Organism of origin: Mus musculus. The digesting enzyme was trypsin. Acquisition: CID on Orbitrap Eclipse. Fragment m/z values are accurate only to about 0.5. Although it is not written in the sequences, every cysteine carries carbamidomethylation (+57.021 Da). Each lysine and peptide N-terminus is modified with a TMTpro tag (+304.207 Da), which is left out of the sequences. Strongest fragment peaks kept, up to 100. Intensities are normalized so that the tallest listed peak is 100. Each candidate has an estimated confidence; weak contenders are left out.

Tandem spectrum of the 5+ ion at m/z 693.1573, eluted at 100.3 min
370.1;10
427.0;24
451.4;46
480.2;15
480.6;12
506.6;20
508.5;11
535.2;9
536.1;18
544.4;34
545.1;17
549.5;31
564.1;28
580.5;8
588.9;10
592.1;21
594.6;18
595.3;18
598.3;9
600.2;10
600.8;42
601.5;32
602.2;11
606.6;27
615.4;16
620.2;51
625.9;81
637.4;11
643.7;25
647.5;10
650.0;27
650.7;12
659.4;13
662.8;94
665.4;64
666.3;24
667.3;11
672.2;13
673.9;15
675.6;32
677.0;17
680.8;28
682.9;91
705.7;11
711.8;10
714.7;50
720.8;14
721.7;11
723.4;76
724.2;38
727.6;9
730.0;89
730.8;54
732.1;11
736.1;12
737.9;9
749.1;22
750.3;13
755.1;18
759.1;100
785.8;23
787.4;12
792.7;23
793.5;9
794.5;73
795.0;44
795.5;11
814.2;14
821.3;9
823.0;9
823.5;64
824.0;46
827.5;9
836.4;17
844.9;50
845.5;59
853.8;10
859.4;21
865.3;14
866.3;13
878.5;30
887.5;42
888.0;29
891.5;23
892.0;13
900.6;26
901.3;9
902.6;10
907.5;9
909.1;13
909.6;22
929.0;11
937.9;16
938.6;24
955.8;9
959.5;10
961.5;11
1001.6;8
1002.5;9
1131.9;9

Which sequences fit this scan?
#1 VPTHIVDYSEAEQTEEELQEEIHK [secure]

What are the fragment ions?
b5++ (427.0) | y1 (451.4) | y6++ (544.4) | y8++ (665.4) | b10++ (723.4) | y9++ (730.0) | b11++ (759.1) | y10++ (794.5) | b12++ (823.5) | b13++ (887.5) | y12++ (909.1) | y5 (959.5) | b15++ (1002.5)

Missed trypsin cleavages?
Missed sites: 0.